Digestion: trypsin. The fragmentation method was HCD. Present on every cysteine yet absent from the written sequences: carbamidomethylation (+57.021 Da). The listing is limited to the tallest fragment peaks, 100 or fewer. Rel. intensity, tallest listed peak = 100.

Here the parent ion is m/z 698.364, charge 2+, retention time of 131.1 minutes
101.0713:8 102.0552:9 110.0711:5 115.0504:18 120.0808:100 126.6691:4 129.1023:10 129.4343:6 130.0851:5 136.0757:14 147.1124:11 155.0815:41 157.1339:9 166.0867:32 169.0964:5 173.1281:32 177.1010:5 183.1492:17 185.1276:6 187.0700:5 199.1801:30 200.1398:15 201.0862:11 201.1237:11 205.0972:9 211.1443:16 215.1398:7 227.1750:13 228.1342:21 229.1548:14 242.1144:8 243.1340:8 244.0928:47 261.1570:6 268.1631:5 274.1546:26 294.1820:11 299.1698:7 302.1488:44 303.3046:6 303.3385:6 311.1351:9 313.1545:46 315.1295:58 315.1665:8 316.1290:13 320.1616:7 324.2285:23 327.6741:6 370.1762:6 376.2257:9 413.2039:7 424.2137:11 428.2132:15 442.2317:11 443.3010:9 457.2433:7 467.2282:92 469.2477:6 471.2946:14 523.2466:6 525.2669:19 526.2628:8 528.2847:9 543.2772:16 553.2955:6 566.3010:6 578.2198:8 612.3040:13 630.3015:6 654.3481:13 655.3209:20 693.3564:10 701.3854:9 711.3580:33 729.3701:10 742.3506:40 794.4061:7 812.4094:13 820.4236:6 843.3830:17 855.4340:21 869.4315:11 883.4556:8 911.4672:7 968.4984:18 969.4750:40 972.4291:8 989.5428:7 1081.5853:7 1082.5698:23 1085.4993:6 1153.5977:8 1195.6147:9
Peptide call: TVPGSSLTSVPGFF
Confidence: 98%
Modified residues: none
Chemical formula: C65H98N14O20
Monoisotopic mass: 1394.7082 Da
Matched intensity: 30%
Cleavages seen: 7 of 13
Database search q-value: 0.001
Precursor neutral mass: 1394.713 Da
Specificity: one end was not made by the enzyme
Order not shown by the fragments: T1-V2, P3-S5, S6-S9
Annotated peaks: 166.0867 -> y1; 313.1545 -> y2; 370.1762 -> y3; 467.2282 -> y4; 566.3010 -> y5; 1195.6147 -> y12; 201.1237 -> b2; 442.2317 -> b5; 424.2137 -> b5-H2O; 812.4094 -> b9-H2O; 173.1281 -> a2; 242.1144 -> internal PGS; 302.1488 -> internal PGF; 543.2772 -> internal PGSSLT; 120.0808 -> immonium F